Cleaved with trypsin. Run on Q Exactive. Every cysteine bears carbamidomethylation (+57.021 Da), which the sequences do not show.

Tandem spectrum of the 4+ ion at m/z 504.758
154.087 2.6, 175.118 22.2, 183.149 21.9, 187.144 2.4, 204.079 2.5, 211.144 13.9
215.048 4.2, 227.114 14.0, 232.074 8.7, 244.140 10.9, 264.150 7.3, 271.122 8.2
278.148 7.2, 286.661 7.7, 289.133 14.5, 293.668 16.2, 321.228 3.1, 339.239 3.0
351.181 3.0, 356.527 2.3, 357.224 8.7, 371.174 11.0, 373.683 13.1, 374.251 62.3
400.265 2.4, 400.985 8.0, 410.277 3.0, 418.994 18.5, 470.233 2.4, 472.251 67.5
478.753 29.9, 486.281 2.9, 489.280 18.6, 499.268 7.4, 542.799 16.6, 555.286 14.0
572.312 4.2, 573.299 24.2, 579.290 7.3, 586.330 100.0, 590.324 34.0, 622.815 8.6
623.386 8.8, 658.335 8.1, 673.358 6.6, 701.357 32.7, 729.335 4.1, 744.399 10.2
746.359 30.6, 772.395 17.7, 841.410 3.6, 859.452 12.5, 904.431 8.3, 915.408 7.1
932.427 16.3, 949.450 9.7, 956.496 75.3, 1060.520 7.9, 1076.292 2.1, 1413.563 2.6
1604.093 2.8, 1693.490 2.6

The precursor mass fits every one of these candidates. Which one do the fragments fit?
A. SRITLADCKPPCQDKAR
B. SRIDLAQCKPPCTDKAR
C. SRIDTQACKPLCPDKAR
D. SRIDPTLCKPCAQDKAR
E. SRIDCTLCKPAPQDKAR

C, peptide SRIDTQACKPLCPDKAR.

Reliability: 99%
Marked peaks:
y1	175.118
int PL-CO	183.149
int AC-CO	204.079
int PL	211.144
b2-NH3	227.114
int AC	232.074
b2	244.140
b5-H2O++	278.148
int CK	289.133
y5++	293.668
int KPL	339.239
b6++	351.181
b3	357.224
int PLC	371.174
y6++	373.683
y3	374.251
b4	472.251
y8++	478.753
y4	489.280
int CKPL	499.268
y9++	542.799
b5-H2O	555.286
b5	573.299
b10++	579.290
y5	586.330
y10++	622.815
y11++	658.335
a6	673.358
b6	701.357
y6-NH3	729.335
a7	744.399
y6	746.359
b7	772.395
y7	859.452
a8	904.431
b8	932.427
y8	956.496
b9	1060.520